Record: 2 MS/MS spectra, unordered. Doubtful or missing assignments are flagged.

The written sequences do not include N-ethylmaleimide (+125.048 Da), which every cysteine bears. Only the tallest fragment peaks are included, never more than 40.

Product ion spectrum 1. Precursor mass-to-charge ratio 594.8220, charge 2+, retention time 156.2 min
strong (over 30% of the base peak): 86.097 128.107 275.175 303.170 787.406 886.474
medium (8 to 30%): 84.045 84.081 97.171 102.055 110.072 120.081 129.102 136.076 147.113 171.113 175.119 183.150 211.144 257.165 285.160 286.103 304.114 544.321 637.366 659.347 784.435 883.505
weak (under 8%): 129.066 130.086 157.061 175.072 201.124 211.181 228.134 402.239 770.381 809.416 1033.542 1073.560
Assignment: [+42.0106]-LFVQDLQQR
Confidence: 80%
Competing matches: none of these (20%)
Interpreted peaks: 175.119 -> y1, 544.321 -> y4, 659.347 -> y5, 787.406 -> y6, 1033.542 -> y8, 303.170 -> b2, 402.239 -> b3, 886.474 -> b7, 770.381 -> y6-NH3, 285.160 -> b2-H2O, 128.107 -> a1, 275.175 -> a2, 228.134 -> int VQ, 84.045 -> imm. Q-NH3, 86.097 -> imm. L/I, 120.081 -> imm. F

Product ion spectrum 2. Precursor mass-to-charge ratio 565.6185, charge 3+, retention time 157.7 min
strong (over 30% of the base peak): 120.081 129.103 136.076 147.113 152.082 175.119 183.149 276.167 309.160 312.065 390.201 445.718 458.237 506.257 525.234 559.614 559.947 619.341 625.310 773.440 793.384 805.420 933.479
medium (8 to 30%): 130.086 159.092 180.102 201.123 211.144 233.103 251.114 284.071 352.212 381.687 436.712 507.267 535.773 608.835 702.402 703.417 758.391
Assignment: [+42.0106]-HANLFHQWLTETR
Confidence: 75%
Competing matches: none of these (25%)
Interpreted peaks: 175.119 -> y1, 276.167 -> y2, 506.257 -> y4, 619.341 -> y5, 805.420 -> y6, 933.479 -> y7, 535.773 -> y8^2+, 758.391 -> y12^2+, 251.114 -> b2, 625.310 -> b5, 381.687 -> b6^2+, 445.718 -> b7^2+, 458.237 -> y7-H2O^2+, 233.103 -> b2-H2O, 436.712 -> b7-H2O^2+, 152.082 -> a1, 559.614 -> p-H2O^3+, 559.947 -> p-NH3^3+, 120.081 -> imm. F, 159.092 -> imm. W

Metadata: Species of origin: Drosophila melanogaster. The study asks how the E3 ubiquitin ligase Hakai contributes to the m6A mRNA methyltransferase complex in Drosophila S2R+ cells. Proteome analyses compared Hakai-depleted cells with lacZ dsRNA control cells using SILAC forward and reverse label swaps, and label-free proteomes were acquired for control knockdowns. Recorded for this sample: strain: S2R+; material: cells; genotype: control knockdown (lacZ dsRNA). Digestion of the proteins employed trypsin. Measured on Q Exactive Plus (HCD).